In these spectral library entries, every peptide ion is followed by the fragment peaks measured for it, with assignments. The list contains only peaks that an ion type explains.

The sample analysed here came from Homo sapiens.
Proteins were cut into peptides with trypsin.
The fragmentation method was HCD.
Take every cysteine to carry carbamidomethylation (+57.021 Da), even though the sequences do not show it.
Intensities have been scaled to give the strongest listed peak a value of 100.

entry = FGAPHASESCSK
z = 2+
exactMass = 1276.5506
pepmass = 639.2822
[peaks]
453.19 : 100.00 y8++
768.32 : 98.44 y7
501.72 : 82.47 y9++
235.12 : 76.61 internal PH
205.10 : 61.33 b2
697.28 : 58.15 y6
905.38 : 43.46 y8
1002.43 : 41.24 y9
129.10 : 33.67 y1-H2O
234.14 : 32.86 y2
481.21 : 31.08 y4
207.12 : 30.83 internal PH-CO
120.08 : 23.97 imm(F)
147.11 : 23.74 y1
276.13 : 19.53 b3
492.71 : 18.84 y9-H2O++
130.09 : 18.07 y1-NH3
610.25 : 16.94 y5
394.17 : 15.87 y3
581.28 : 15.10 b6
510.25 : 15.00 b5
482.25 : 14.20 a5
177.10 : 13.57 a2
209.10 : 13.02 internal HA
884.39 : 12.24 b9
133.04 : 12.19 imm(C(cam))
444.19 : 11.67 y8-H2O++
216.13 : 11.43 y2-H2O
887.37 : 10.99 y8-H2O
522.23 : 10.49 internal PHASE
537.24 : 10.11 y10++
566.25 : 7.43 y11++ isotope
306.16 : 7.15 internal APH
565.75 : 6.55 y11++
797.35 : 6.18 b8
376.17 : 5.67 y3-H2O
$$$$
Match confidence: 0.99

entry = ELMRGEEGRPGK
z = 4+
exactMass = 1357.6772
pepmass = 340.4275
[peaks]
329.18 : 100.00 y9+++
372.86 : 84.38 y10+++
104.05 : 57.86 imm(M)
257.66 : 40.21 y5++
343.17 : 22.97 internal RGE
313.17 : 21.46 y6-H2O++
129.10 : 19.35 y1-H2O
102.06 : 17.57 a1
514.31 : 15.47 y5
643.35 : 13.04 y6
112.09 : 12.77 imm(R-NH3)
130.09 : 12.56 y1-NH3
301.19 : 12.24 y3
377.70 : 11.60 y7-H2O++
569.29 : 11.11 b5-H2O
415.21 : 10.83 y8++
214.13 : 10.49 internal RG
356.16 : 10.10 b3-H2O
147.11 : 9.33 y1
322.18 : 9.17 y6++
225.12 : 8.88 b2-H2O
215.14 : 8.82 a2
159.08 : 8.65 internal GE-CO
474.21 : 8.32 internal MRGE
472.21 : 7.30 internal RGEE
512.27 : 6.62 b4-H2O
410.55 : 6.42 y11+++
497.28 : 6.30 y5-NH3
187.07 : 6.12 internal GE
406.21 : 6.09 y8-H2O++
256.64 : 5.91 b4-H2O++
288.15 : 5.88 internal MR
204.13 : 5.47 y2
558.78 : 5.33 y10++
325.16 : 4.65 internal RGE-H2O
625.34 : 4.20 y6-H2O
484.75 : 3.97 y9-NH3++
$$$$
Match confidence: 0.99

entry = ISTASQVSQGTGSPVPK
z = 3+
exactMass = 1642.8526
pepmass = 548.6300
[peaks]
244.17 : 100.00 y2
742.41 : 79.00 y8
216.10 : 34.96 internal SQ
939.49 : 25.93 y10-H2O
957.50 : 24.00 y10
584.34 : 22.95 y6
201.12 : 22.45 b2
588.30 : 20.68 b6
724.40 : 19.69 y8-H2O
440.29 : 19.68 y4
426.73 : 19.65 y9-H2O++
870.47 : 18.93 y9
173.13 : 17.80 a2
284.16 : 17.63 b3-H2O
853.45 : 10.30 y9-NH3
226.16 : 10.13 y2-H2O
242.11 : 10.11 internal GSP
527.32 : 10.06 y5
685.39 : 9.51 y7
1056.58 : 9.44 y11
470.74 : 9.33 y10-NH3++
129.10 : 9.18 y1-H2O
147.11 : 8.64 y1
442.23 : 6.04 b5-H2O
341.18 : 5.93 internal GSPV
315.17 : 5.54 internal SQV
687.37 : 5.50 b7
287.13 : 5.41 internal ASQ
198.09 : 5.27 internal SQ-H2O
402.20 : 4.53 internal SQVS
173.09 : 4.39 internal TA
183.11 : 3.57 b2-H2O
145.06 : 3.45 internal GS
$$$$
Match confidence: 0.90